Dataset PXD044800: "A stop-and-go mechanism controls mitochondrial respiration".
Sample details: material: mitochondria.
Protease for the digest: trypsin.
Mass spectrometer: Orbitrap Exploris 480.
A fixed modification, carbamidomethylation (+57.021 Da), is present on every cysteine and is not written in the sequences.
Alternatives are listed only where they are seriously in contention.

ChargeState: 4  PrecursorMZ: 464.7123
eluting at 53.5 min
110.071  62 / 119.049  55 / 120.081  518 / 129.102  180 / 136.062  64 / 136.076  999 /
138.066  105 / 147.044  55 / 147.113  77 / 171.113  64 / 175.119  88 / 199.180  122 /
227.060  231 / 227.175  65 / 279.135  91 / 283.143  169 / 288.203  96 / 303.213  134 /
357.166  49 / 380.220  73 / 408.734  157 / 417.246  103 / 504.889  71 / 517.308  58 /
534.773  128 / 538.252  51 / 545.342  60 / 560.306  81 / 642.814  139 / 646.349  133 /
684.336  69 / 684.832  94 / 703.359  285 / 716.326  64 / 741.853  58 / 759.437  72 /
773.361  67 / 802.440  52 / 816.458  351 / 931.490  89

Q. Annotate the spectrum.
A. y1 175.119; y2 288.203; y3 417.246; y4 545.342; y6 802.440; y7 931.490; y8 2+ 534.773; y10 2+ 642.814; y11 2+ 716.326; y12 2+ 773.361; y11-CH4SO 2+ 684.336; a2 283.143; immonium H 110.071; immonium F 120.081; immonium Y 136.076; y11-CH4SO 2+ isotope 684.832

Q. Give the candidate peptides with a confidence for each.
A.
1. YFNM(ox)SEHEEQKELR (prob. 99%)

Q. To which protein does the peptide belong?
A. Protein PET117, mitochondrial (PET117, Q02771), residues 68 to 81.

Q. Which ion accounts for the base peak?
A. It is immonium Y at m/z 136.076: the immonium ion of tyrosine.

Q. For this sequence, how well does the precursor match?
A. The m/z should be 464.7124 in theory, so the error is -0.3 ppm.